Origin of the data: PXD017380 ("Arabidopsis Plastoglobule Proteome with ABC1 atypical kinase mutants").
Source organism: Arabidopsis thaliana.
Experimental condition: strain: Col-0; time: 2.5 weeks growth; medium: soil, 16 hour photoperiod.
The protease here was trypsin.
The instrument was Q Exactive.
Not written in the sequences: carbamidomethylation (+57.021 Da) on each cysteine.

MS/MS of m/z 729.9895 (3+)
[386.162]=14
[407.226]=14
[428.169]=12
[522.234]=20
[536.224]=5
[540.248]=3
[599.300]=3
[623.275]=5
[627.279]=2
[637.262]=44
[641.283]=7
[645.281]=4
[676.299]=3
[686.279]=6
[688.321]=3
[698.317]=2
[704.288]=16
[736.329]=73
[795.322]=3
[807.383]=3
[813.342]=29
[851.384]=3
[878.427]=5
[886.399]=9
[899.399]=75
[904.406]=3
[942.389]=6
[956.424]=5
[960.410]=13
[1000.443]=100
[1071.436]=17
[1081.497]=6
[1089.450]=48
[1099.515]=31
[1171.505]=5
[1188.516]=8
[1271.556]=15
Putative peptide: PSSNPGTGDFEVTYVDDTMR
Confidence: 0.99
Other possibilities: none found
Modified residues: none | Molecular formula: C92H138N24O36S | Precursor mass error: +1.8 ppm | Bond coverage: 12 of 19 | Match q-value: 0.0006
Ions assigned: 386.162 -> b4, 522.234 -> y4, 540.248 -> b6, 623.275 -> b7-18, 637.262 -> y5, 641.283 -> b7, 688.321 -> y11(2+), 698.317 -> b8, 736.329 -> y6, 795.322 -> b9-18, 813.342 -> b9, 899.399 -> y7, 942.389 -> b10-18, 960.410 -> b10, 1000.443 -> y8, 1071.436 -> b11-18, 1081.497 -> y9-18, 1089.450 -> b11, 1099.515 -> y9, 1171.505 -> b12-17, 1188.516 -> b12, 1271.556 -> b13-18